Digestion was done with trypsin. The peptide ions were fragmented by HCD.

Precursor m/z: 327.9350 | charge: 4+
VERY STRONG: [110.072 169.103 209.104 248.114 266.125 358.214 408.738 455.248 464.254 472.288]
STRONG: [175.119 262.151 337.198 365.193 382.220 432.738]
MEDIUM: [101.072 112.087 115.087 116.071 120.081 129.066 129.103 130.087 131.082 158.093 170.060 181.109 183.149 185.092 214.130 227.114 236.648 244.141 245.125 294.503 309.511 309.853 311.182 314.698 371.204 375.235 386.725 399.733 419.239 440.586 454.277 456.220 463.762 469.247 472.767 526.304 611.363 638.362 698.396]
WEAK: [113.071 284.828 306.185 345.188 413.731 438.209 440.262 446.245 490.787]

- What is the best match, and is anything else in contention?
  HAGVQTSRPISR
Confidence: 0.99

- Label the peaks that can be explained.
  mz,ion
101.072,imm(Q)
110.072,imm(H)
112.087,imm(R-NH3)
129.066,int AG
158.093,y1-NH3
175.119,y1
181.109,a2
209.104,b2
236.648,y4++
244.141,y2-H2O
245.125,y2-NH3
248.114,b3-H2O
262.151,y2
266.125,b3
306.185,y5-NH3++
314.698,y5++
337.198,a4
345.188,int TSR
358.214,y6++
365.193,b4
375.235,y3
399.733,y7-H2O++
408.738,y7++
454.277,y4-H2O
463.762,y8-H2O++
464.254,y8-NH3++
472.288,y4
472.767,y8++
611.363,y5-NH3
698.396,y6-NH3

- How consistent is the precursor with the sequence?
  The calculated value is m/z 327.9337, and the resulting error is +3.9 ppm.